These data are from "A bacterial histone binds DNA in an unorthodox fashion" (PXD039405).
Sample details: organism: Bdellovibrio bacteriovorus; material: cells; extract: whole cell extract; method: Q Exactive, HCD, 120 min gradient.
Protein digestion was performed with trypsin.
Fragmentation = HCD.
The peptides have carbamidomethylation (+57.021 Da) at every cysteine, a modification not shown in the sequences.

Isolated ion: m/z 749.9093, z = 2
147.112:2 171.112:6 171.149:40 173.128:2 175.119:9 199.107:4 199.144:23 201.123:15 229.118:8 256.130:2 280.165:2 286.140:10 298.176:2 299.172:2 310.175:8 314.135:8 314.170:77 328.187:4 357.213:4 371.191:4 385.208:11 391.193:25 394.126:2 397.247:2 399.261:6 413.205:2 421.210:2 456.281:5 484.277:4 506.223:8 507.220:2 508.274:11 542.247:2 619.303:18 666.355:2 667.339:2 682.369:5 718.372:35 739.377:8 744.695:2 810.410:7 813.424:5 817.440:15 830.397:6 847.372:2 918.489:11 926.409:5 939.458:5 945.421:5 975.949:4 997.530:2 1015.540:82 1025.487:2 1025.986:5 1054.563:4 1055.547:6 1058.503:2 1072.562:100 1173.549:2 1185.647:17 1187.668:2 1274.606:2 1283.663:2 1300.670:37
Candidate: VVDLGPTVVLDSER (0.99)
Modifications: none; Elemental formula: C65H111N17O23; Calculated monoisotopic mass: 1497.8039 Da; Precursor mass error: +0.1 ppm; Intensity explained: 83%; Bond coverage: 11 of 13; Observed mass: 1497.804 Da; Residues whose order the peaks leave open: S12-E13
Peak assignments: y1+ +R 175.119, y3+ +SE 391.193, y4+ +D 506.223, y5+ +L 619.303, y6+ +V 718.372, y7+ +V 817.440, y8+ +T 918.489, y9+ +P 1015.540, y9++ 508.274, y10+ +G 1072.562, y11+ +L 1185.647, y12+ +D 1300.670, b2+ +VV 199.144, b3+ +D 314.170, b5+ +LG 484.277, b7+ +PT 682.369, y9-H2O+ 997.530, a2+ 171.149, a5+ 456.281, int. LG 171.112, int. TV-CO 173.128, int. PT 199.107, int. TV 201.123, int. DL 229.118, int. GPT 256.130, int. PTV-H2O 280.165, int. DLG 286.140, int. PTV 298.176, int. VDL 328.187, int. VDLG 385.208, int. PTVV 397.247